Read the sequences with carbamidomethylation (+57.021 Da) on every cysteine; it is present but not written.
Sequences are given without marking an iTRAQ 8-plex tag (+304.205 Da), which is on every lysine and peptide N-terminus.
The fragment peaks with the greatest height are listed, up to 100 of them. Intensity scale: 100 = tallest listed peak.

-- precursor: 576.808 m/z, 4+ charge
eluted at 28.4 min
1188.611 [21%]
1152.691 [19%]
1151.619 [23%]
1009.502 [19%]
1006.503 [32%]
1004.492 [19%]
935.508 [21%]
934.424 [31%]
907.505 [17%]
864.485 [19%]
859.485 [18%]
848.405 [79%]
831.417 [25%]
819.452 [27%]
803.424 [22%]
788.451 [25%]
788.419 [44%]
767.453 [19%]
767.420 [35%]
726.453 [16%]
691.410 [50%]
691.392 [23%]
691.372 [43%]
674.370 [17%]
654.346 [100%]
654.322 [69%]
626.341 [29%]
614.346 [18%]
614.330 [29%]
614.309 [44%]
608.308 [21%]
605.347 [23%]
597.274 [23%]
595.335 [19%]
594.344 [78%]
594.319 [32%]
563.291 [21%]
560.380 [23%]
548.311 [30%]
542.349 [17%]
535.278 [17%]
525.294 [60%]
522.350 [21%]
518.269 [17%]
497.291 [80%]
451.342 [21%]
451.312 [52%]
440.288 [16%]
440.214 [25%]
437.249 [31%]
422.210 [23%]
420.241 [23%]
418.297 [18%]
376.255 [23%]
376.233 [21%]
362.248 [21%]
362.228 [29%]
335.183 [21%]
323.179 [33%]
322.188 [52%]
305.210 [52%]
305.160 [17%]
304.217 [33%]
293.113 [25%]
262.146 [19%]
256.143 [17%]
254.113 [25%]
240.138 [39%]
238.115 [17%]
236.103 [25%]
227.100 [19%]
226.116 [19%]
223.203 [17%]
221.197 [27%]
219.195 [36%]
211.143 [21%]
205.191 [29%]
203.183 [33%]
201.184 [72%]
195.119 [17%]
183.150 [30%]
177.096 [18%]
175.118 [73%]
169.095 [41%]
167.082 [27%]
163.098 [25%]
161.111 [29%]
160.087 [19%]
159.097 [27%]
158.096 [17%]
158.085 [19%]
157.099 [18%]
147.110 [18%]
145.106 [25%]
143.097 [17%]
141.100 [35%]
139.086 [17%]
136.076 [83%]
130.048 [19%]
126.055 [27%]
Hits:
1) GYELPAPSSPAAAPPPPPQR 99%
Monoisotopic mass: 2303.2217 Da; Matched intensity: 28%; Backbone bonds with an ion: 12 of 19; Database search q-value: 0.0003; Protein: Afadin, adherens junction formation factor (AFDN, A0ABI7ZT48); Protein positions: 1638-1657; Organism: Felis catus
Assigned peaks: 654.346 [b3], 136.076 [immonium Y], 497.291 [y4], 594.344 [y5], 175.118 [y1], 525.294 [b2], 240.138 [internal-PAA], 767.420 [b4], 614.330 [internal-PPPPPQ], 362.228 [b1], 626.341 [a3], 788.451 [y7], 440.214 [internal-PAPSS], 691.392 [y6], 935.508 [b6], 1188.611 [b9-H2O], 864.485 [b5], 859.485 [y8], 674.370 [y6-NH3], 158.096 [y1-NH3]

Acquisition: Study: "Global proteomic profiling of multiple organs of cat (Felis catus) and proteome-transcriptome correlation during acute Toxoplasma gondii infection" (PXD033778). The material is from Felis catus. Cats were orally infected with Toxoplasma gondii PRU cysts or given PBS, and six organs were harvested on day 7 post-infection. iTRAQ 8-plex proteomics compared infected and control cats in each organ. Experimental condition: time: 7 days post-infection. The digestion used trypsin. The instrument was TripleTOF 5600.